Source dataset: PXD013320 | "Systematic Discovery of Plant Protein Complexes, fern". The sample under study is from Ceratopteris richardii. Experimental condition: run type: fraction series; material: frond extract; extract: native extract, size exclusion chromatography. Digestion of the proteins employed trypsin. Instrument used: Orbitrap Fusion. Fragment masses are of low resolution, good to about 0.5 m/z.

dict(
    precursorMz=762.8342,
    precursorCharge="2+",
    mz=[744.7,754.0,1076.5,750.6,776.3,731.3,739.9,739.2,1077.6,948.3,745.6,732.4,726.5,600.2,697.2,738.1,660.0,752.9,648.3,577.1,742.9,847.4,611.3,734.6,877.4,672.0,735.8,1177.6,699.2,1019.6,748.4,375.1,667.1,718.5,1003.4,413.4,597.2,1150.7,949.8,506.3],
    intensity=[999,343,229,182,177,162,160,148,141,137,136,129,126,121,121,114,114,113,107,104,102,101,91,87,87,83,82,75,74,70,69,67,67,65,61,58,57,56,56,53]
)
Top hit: AM(+15.99)ETGATAQSDAEAR
Confidence: secure, 99%
Also possible: none close
Molecular formula: C58H97N19O27S
Monoisotopic mass: 1523.6522 Da
Precursor mass error: +1.1 ppm
Share of listed intensity explained: 36%
Bonds covered: 8 of 14
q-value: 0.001
Source protein: DUF1995 domain-containing protein (KP509_04G069900, A0A8T2V0B2)
Ions assigned:
375.1,y3
506.3,b5
577.1,b6
648.3,y6
718.5,y14-H2O^2+
731.3,b8-H2O
754.0,p-H2O^2+
776.3,y7
847.4,y8
877.4,b9
948.3,y9
1019.6,y10
1076.5,y11
1077.6,y11 iso1
1177.6,y12